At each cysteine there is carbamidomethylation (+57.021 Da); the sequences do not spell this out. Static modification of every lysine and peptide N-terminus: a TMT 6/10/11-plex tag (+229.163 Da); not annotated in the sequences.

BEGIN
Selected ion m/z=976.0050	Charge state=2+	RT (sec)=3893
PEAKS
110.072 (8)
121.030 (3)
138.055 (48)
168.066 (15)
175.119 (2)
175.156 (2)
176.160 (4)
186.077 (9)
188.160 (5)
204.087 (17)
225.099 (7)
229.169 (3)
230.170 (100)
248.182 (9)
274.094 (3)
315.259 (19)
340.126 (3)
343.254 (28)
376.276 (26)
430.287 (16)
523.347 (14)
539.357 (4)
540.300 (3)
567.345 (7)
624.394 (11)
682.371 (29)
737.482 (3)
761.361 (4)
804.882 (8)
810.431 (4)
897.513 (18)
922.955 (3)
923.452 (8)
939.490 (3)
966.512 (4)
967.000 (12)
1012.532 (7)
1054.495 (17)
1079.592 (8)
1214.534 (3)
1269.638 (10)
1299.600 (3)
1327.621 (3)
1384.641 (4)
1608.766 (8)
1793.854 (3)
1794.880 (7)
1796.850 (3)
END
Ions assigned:
imm. H: 110.072
internal SH: 225.099
tag ion: 230.170
a1: 315.259
internal SHD: 340.126
b1: 343.254
y1: 376.276
b2: 430.287
y2: 523.347
a3: 539.357
b3: 567.345
y3: 624.394
b4: 682.371
y4: 737.482
y10²⁺: 761.361
y11²⁺: 804.882
b5: 810.431
y5: 897.513
b6: 939.490
p-H2O²⁺: 967.000
y6: 1012.532
b7: 1054.495
b8: 1214.534
y8: 1269.638
b9: 1327.621
y9: 1384.641
y11: 1608.766
Peptide: ISHDQEDCLTFK
Confidence: 99%
Competing matches: nothing close
Modifications: only the fixed ones | Chemical formula: C79[13C]8H137N19[15N]2O27S | Explained intensity: 70% | Bond coverage: 11 of 11 | Protein match: Complement C3 (C3, A0ABI8ASK7) | Location: 1529-1540 | Species: Felis catus | Measured neutral mass: 1949.995 Da | Order taken from the database: none

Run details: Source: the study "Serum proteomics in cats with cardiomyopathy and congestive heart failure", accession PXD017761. The sample originates from Felis catus. Sample conditions: material: serum. The enzyme used for digestion was trypsin. Measurements were performed with Q Exactive as the instrument.